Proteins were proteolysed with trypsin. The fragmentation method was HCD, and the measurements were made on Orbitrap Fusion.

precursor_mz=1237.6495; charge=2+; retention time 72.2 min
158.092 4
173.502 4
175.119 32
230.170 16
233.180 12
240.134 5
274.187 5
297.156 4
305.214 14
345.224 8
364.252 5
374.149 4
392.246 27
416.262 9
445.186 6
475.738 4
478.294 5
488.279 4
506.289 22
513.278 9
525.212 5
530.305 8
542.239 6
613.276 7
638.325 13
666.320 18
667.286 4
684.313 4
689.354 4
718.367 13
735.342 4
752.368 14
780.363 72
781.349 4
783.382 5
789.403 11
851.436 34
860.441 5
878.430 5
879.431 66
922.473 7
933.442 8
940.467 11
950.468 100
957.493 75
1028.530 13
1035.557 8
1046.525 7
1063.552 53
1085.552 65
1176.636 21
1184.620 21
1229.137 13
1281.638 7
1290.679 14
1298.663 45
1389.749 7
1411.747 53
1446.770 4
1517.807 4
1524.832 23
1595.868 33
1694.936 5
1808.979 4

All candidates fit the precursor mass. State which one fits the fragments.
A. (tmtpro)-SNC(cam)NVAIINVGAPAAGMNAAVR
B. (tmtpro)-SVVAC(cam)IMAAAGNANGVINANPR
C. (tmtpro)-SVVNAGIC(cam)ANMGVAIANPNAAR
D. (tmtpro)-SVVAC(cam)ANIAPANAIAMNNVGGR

A.

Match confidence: confident, 99%
Matched peaks:
mz,ion
158.092,y1-17
175.119,y1
240.134,internal APA
274.187,y2
297.156,internal GAPA
305.214,tag ion
345.224,y3
364.252,a1
374.149,internal C(cam)NV
392.246,b1
416.262,y4
445.186,internal C(cam)NVA
478.294,a2
488.279,b2-18
506.289,b2
513.278,y5-17
530.305,y5
542.239,internal PAAGMN
638.325,a3
666.320,b3
718.367,y7
752.368,a4
780.363,b4
789.403,y8
851.436,a5
860.441,y9
879.431,b5
922.473,a6
933.442,b6-17
940.467,y10-17
950.468,b6
957.493,y10
1028.530,y11
1035.557,a7
1046.525,b7-17
1063.552,b7
1085.552,y12
1176.636,b8
1184.620,y13
1229.137,precursor-17(2+)
1281.638,y14-17
1290.679,b9
1298.663,y14
1389.749,b10
1411.747,y15
1446.770,b11
1517.807,b12
1524.832,y16
1595.868,y17
1694.936,y18
1808.979,y19